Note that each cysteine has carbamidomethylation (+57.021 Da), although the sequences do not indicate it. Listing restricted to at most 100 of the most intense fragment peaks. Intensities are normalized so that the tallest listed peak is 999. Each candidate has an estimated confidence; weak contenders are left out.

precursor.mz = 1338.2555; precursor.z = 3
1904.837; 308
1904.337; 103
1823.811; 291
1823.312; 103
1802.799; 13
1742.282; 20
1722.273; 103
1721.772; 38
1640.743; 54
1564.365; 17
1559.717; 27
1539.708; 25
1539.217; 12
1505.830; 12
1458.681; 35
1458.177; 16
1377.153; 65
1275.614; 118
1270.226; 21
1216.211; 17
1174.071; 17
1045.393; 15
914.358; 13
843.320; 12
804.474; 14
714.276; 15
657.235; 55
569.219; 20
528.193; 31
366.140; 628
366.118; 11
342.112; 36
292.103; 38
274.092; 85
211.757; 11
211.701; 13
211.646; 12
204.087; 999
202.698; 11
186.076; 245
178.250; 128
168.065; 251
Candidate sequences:
1. LAGKPTHVNVSVVMAEVDGTCY carrying about 1664 Da of N-glycan of unsettled composition, taking the precursor as the M+2 isotope peak, probability 90%
Neutral mass: 4011.745 Da
Identified fragments: 342.112 -> y2, 714.276 -> y6, 843.320 -> y7, 914.358 -> y8, 1045.393 -> y9, 804.474 -> b8, 168.065 -> HexNAc-2H2O, 186.076 -> HexNAc-H2O, 204.087 -> HexNAc, 366.140 -> HexHexNAc, 528.193 -> Hex2HexNAc, 1174.071 -> Y0++, 1275.614 -> Y1++, 1377.153 -> Y2++, 1458.177 -> Y3++, 1539.217 -> Y4++, 1458.681 -> Y3++ iso1, 1539.708 -> Y4++ iso1

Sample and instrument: Derived from Homo sapiens. Sample conditions: material: blood plasma IgG; clinical group: healthy control. Enzyme: trypsin. The instrument was Orbitrap Fusion Lumos, and the fragmentation method was HCD.